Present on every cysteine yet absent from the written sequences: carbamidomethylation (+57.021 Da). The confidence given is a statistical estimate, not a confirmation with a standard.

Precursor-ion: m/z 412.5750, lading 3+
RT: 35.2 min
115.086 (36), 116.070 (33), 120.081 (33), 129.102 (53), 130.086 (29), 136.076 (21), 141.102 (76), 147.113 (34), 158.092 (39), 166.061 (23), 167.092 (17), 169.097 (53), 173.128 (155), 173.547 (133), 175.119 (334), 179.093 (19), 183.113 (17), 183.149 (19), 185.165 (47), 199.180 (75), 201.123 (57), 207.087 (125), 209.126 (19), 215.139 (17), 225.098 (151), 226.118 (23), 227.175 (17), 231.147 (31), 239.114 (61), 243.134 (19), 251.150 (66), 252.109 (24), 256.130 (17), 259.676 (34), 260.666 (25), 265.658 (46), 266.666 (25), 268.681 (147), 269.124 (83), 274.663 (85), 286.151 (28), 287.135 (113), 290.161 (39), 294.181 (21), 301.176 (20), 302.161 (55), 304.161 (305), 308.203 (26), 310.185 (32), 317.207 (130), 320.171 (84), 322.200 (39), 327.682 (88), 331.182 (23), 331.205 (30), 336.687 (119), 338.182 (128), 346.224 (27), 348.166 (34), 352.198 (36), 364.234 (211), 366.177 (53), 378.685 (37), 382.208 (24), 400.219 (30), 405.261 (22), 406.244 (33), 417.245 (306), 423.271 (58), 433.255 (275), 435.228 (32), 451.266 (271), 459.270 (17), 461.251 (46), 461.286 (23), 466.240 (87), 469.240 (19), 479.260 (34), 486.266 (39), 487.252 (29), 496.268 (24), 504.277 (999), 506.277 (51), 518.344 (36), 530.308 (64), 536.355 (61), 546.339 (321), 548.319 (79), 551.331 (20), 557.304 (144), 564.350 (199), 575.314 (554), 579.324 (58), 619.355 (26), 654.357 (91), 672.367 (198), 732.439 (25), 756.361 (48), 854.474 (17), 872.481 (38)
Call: LIHSLPASLER
ID confidence: high
Mods: none
Calculated mass: 1234.7034 Da
Explained intensity: 73%
Taxon: Mus musculus
Stretches of unproven order: none
Peak identities:
141.102  int PA-CO
158.092  y(1)-NH3
169.097  int PA
173.128  int SL-CO
175.119  y(1)
183.113  int SL-H2O
199.180  a(2)
201.123  int SL
207.087  int HS-H2O
209.126  y(3)++
215.139  int LE-CO
225.098  int HS
227.175  b(2)
243.134  int LE
251.150  int IH
256.130  int PAS
286.151  y(2)-H2O
287.135  y(2)-NH3
304.161  y(2)
320.171  int IHS-H2O
322.200  b(6)-H2O++
327.682  y(6)-H2O++
331.205  b(6)++
336.687  y(6)++
338.182  int IHS
346.224  b(3)-H2O
364.234  b(3)
400.219  y(3)-NH3
417.245  y(3)
423.271  a(4)
433.255  b(4)-H2O
451.266  b(4)
486.266  y(4)-H2O
487.252  y(4)-NH3
496.268  y(9)-H2O++
504.277  y(4)
536.355  a(5)
546.339  b(5)-H2O
557.304  y(5)-H2O
564.350  b(5)
575.314  y(5)
654.357  y(6)-H2O
672.367  y(6)
732.439  b(7)
854.474  y(8)-H2O
872.481  y(8)

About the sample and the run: Species of origin: Mus musculus. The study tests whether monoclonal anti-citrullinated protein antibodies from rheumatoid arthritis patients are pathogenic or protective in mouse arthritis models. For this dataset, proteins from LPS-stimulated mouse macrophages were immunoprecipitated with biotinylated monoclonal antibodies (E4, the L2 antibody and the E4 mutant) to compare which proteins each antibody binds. Sample details: material: macrophage protein extract; treatment: LPS stimulation overnight; dose: 500 ng/ml LPS; extract: immunoprecipitation with biotinylated monoclonal antibody. The digestion used trypsin. The instrument in this experiment was Orbitrap Fusion Lumos; ions were fragmented by HCD.